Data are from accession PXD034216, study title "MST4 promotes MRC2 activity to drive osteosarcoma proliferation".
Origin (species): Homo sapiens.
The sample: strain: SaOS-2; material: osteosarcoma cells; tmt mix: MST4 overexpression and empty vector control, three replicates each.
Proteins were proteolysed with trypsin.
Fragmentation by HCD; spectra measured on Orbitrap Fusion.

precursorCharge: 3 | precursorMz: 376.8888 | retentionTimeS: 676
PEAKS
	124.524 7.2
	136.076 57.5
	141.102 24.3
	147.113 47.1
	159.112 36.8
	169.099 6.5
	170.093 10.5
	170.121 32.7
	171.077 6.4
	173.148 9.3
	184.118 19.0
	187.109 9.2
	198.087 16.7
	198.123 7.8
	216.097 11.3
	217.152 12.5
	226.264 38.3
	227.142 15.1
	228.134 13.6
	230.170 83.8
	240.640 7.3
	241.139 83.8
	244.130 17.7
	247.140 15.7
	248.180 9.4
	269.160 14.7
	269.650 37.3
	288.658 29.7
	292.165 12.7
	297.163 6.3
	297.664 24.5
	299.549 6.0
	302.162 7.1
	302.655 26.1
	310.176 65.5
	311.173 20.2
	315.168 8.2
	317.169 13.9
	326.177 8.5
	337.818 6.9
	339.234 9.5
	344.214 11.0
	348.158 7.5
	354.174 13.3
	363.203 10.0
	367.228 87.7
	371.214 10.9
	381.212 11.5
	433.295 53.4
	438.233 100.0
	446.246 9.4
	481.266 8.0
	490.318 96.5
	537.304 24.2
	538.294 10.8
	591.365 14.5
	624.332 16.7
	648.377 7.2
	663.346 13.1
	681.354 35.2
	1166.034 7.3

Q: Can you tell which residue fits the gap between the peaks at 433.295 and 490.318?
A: The peaks are 57.023 apart, matching glycine (G) with residue mass 57.021.

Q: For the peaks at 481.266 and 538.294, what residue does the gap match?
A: Subtraction gives 57.028, which matches the residue mass of glycine (G) (57.021).

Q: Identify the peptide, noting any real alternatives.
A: (tmt)-HNGTGGK(tmt) 95%

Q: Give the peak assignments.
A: 184.118 is b1++ | 198.087 is internal-GTG-H2O | 216.097 is internal-GTG | 217.152 is y2++ | 230.170 is tag ion | 241.139 is b2++ | 269.650 is b3++ | 311.173 is b4-H2O++ | 339.234 is a1 | 367.228 is b1 | 371.214 is parent-NH3+++ | 433.295 is y2 | 481.266 is b2 | 490.318 is y3 | 538.294 is b3 | 591.365 is y4